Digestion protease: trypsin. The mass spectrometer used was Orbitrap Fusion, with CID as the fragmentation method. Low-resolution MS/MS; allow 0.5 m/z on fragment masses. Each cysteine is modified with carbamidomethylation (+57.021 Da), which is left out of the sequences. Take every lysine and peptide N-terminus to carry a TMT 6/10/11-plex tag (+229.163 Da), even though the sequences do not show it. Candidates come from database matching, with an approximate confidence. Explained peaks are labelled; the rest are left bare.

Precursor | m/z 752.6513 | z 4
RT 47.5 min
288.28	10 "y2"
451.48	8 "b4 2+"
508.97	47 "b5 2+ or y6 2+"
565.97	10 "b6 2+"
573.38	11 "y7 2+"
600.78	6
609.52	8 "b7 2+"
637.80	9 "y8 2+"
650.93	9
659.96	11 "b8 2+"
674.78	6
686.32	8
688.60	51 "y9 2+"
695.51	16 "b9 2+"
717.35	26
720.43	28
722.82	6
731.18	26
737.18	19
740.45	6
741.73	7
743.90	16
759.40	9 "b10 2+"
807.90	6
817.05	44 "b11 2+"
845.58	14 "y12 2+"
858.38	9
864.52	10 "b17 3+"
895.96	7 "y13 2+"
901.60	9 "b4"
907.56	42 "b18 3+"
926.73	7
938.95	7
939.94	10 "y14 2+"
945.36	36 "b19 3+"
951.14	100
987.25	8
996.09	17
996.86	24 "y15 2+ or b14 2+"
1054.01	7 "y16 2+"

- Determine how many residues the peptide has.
  The peptide is 20 residues long.

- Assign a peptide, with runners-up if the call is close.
  KQGEDNSTAQDTEELEKEIR
ID confidence: 99%

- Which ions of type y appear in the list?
  y2, y7, y8, y9, y12, y13, y14 and y16.

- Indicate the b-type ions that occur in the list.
  b4, b6, b7, b8, b9, b10, b11, b17, b18 and b19.

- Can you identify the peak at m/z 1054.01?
  m/z 1054.01 = y16 2+; the last 16 residues (DNSTAQDTEELEKEIR), charge 2+.